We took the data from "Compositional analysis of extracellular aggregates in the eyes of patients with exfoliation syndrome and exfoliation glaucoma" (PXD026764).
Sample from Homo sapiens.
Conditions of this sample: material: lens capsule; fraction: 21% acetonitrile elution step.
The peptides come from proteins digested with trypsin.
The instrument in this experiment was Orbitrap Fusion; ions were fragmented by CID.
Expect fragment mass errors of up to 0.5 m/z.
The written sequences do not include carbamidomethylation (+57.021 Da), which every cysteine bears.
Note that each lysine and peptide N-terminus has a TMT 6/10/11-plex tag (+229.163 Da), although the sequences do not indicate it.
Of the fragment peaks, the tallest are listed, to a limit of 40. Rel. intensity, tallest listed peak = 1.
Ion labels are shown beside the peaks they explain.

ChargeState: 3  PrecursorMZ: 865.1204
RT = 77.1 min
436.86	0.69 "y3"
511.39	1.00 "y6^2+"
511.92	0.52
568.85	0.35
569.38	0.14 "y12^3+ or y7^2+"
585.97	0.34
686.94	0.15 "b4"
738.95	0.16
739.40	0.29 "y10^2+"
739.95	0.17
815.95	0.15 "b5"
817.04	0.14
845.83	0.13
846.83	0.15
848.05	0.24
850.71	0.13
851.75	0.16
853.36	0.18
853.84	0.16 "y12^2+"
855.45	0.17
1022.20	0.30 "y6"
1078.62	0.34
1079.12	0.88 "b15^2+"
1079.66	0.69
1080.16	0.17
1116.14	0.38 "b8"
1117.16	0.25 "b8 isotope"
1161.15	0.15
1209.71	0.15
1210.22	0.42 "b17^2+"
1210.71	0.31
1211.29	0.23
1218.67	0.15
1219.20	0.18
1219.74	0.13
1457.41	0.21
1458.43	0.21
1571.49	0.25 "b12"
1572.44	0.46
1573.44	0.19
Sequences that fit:
1. DTLQEANDILNN(+0.98)LKDFDR (possible, 40%)
2. DTLQEANDILN(+0.98)NLKDFDR (unlikely, 25%)
Neutral mass: 2592.339 Da